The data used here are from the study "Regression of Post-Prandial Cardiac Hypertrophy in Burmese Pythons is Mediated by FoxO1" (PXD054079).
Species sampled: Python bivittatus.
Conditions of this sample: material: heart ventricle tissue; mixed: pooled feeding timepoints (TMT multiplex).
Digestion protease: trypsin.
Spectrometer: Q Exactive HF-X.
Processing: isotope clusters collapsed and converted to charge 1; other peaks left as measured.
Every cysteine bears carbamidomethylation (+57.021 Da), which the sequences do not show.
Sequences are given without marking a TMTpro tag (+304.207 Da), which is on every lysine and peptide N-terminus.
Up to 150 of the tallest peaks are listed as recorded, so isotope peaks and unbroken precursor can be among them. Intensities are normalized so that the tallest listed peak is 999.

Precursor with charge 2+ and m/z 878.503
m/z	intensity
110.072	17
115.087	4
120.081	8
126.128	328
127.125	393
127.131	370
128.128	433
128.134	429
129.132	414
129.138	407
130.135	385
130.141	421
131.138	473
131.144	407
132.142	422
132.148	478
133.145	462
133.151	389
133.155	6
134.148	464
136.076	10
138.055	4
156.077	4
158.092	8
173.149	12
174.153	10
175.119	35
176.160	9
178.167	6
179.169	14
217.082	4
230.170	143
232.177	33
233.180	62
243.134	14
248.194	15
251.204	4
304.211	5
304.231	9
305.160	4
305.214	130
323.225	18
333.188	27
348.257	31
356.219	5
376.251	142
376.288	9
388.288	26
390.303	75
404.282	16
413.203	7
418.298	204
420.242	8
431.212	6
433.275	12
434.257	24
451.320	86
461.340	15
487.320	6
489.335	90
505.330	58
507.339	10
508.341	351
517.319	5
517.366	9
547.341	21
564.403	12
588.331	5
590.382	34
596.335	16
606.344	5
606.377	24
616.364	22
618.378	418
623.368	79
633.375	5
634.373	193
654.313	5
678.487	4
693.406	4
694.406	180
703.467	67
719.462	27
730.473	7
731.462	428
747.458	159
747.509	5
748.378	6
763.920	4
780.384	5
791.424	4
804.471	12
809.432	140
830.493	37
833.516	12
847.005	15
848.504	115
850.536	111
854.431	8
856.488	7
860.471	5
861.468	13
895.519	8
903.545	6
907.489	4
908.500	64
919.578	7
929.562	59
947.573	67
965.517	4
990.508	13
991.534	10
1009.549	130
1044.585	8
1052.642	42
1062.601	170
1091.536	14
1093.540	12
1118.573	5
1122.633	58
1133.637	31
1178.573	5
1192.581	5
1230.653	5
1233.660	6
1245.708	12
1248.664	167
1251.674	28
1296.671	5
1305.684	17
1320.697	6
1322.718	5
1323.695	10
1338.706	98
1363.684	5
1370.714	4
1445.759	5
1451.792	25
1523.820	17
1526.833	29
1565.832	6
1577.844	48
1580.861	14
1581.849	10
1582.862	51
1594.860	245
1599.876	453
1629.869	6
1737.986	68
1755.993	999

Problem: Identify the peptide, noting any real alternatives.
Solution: LSEITVDADGK
Assignment confidence: near certain, 99%
Close rivals: nothing close

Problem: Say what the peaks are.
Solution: 126.128 reporter ion | 127.125 reporter ion | 127.131 reporter ion | 128.128 reporter ion | 128.134 reporter ion | 129.132 reporter ion | 129.138 reporter ion | 130.135 reporter ion | 130.141 reporter ion | 131.138 reporter ion | 131.144 reporter ion | 132.142 reporter ion | 132.148 reporter ion | 133.145 reporter ion | 133.151 reporter ion | 133.155 reporter ion | 134.148 reporter ion | 305.214 tag ion | 390.303 a1 | 418.298 b1 | 431.212 SEIT internal | 451.320 y1 | 487.320 b2-H2O | 505.330 b2 | 508.341 y2 | 606.344 y3-NH3 | 606.377 a3 | 616.364 b3-H2O | 623.368 y3 | 634.373 b3 | 694.406 y4 | 719.462 a4 | 747.458 b4 | 791.424 y5-H2O | 809.432 y5 | 830.493 b5-H2O | 848.504 b5 | 908.500 y6 | 919.578 a6 | 929.562 b6-H2O | 947.573 b6 | 991.534 y7-H2O | 1009.549 y7 | 1044.585 b7-H2O | 1062.601 b7 | 1122.633 y8 | 1133.637 b8 | 1230.653 b9-H2O | 1233.660 y9-H2O | 1248.664 b9 | 1251.674 y9 | 1305.684 b10 | 1320.697 y10-H2O | 1338.706 y10 | 1755.993 precursor